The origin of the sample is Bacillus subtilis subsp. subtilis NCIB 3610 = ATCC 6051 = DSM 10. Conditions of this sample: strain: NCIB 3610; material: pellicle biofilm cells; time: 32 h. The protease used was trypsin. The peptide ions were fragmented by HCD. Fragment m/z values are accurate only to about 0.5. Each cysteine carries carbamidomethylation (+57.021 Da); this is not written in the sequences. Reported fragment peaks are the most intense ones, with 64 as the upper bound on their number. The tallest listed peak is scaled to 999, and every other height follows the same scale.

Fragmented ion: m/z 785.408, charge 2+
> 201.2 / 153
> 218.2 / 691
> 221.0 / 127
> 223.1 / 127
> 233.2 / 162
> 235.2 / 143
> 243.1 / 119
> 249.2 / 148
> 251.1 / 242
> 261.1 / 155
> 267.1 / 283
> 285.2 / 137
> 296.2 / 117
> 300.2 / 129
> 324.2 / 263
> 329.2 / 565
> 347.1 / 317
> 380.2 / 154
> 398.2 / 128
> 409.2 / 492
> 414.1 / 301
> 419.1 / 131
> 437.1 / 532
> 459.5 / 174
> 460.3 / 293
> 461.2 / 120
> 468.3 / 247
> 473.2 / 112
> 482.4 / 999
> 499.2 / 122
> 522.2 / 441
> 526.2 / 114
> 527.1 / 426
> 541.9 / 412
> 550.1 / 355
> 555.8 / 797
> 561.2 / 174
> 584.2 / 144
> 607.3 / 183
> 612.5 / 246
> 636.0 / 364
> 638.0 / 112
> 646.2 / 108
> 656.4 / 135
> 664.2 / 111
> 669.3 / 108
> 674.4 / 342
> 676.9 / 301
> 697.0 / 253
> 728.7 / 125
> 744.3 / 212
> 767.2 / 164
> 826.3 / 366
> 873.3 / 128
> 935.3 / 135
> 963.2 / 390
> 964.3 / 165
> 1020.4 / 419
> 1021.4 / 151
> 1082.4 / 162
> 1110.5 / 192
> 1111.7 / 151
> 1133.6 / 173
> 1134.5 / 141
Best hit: LGEHLFEHFIEAK, probability 99%
Elemental formula: C74H108N18O20
Calculated mass: 1568.7987 Da
Matched intensity: 50%
Backbone bonds with an ion: 9 of 12
From protein: Glutamine synthetase (glnA, P12425)
Residues: 409-421
Species: Bacillus subtilis
Neutral mass: 1568.801 Da
Residues the ladder does not order: L1-E3, A12-K13
Fragment ions:
> 201.2 / 153 = ?
> 218.2 / 691 = y(2)+
> 221.0 / 127 = ?
> 223.1 / 127 = ?
> 233.2 / 162 = ?
> 235.2 / 143 = ?
> 243.1 / 119 = ?
> 249.2 / 148 = ?
> 251.1 / 242 = ?
> 261.1 / 155 = ?
> 267.1 / 283 = ?
> 285.2 / 137 = ?
> 296.2 / 117 = ?
> 300.2 / 129 = b(3)+
> 324.2 / 263 = ?
> 329.2 / 565 = ?
> 347.1 / 317 = y(3)+
> 380.2 / 154 = ?
> 398.2 / 128 = ?
> 409.2 / 492 = ?
> 414.1 / 301 = ?
> 419.1 / 131 = b(4)-H2O+
> 437.1 / 532 = b(4)+
> 459.5 / 174 = ?
> 460.3 / 293 = y(4)+
> 461.2 / 120 = y(4)+ isotope
> 468.3 / 247 = ?
> 473.2 / 112 = ?
> 482.4 / 999 = b(8)++
> 499.2 / 122 = ?
> 522.2 / 441 = a(5)+
> 526.2 / 114 = ?
> 527.1 / 426 = ?
> 541.9 / 412 = ?
> 550.1 / 355 = b(5)+
> 555.8 / 797 = b(9)++
> 561.2 / 174 = ?
> 584.2 / 144 = ?
> 607.3 / 183 = y(5)+
> 612.5 / 246 = ?
> 636.0 / 364 = y(10)++
> 638.0 / 112 = ?
> 646.2 / 108 = ?
> 656.4 / 135 = ?
> 664.2 / 111 = ?
> 669.3 / 108 = ?
> 674.4 / 342 = ?
> 676.9 / 301 = b(11)++
> 697.0 / 253 = ?
> 728.7 / 125 = ?
> 744.3 / 212 = y(6)+
> 767.2 / 164 = ?
> 826.3 / 366 = b(7)+
> 873.3 / 128 = y(7)+
> 935.3 / 135 = ?
> 963.2 / 390 = b(8)+
> 964.3 / 165 = b(8)+ isotope
> 1020.4 / 419 = y(8)+
> 1021.4 / 151 = y(8)+ isotope
> 1082.4 / 162 = ?
> 1110.5 / 192 = b(9)+
> 1111.7 / 151 = ?
> 1133.6 / 173 = y(9)+
> 1134.5 / 141 = y(9)+ isotope